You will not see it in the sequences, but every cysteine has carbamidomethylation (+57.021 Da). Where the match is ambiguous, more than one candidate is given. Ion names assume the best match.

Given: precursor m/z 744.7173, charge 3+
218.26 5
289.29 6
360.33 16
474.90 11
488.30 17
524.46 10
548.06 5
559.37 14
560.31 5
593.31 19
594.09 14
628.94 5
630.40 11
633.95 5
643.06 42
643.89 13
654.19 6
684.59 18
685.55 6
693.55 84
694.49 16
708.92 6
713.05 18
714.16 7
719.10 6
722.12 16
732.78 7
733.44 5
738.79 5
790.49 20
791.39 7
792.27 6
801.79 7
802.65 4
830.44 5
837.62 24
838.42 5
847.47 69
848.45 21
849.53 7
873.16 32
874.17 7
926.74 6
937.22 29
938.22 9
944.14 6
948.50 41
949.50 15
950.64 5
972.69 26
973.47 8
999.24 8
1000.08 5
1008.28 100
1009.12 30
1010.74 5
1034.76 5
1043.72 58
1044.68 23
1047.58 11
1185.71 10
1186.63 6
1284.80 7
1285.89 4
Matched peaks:
y2 +AK 218.26
y3 +A 289.29
y4 +A 360.33
y5 +Q 488.30
y6 +A 559.37
y7 +A 630.40
y8 +C 790.49
y9 +G 847.47
y10 +T 948.50
y10^2 474.90
y11 +V 1047.58
y11^2 524.46
b10 1185.71
b10^2 593.31
b11 +V 1284.80
b11^2 643.06
b12^2 +T 693.55
b13^2 +G 722.12
b15^2 +CA 837.62
b16^2 +A 873.16
b17^2 +Q 937.22
b18^2 +A 972.69
b19^2 +A 1008.28
b20^2 +A 1043.72
y9-NH3 830.44
b11-H2O^2 633.95
b12-H2O^2 684.59
b13-H2O^2 713.05
b19-H2O^2 999.24
b20-H2O^2 1034.76
precursor-H2O^3 738.79
y6 iso1 560.31
y8 iso1 791.39
y9 iso1 848.45
y10 iso1 949.50
b10 iso1 1186.63
b11 iso1 1285.89
Match: ELIKN(deam)DVICVVTGCAAQAAAK, probability 80%; other, probability 20%
Measured neutral mass: 2231.130 Da

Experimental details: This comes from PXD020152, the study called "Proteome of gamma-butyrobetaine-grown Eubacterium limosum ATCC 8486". The sample derives from Eubacterium limosum. Recorded for this sample: strain: ATCC 8486; genome: CP019962.1; material: cells; treatment: gamma-butyrobetaine as growth substrate; dose: 50 mM; medium: defined anaerobic low salt medium. The proteins were cleaved with trypsin. Instrument = Orbitrap Fusion. Fragment m/z values are accurate only to about 0.5.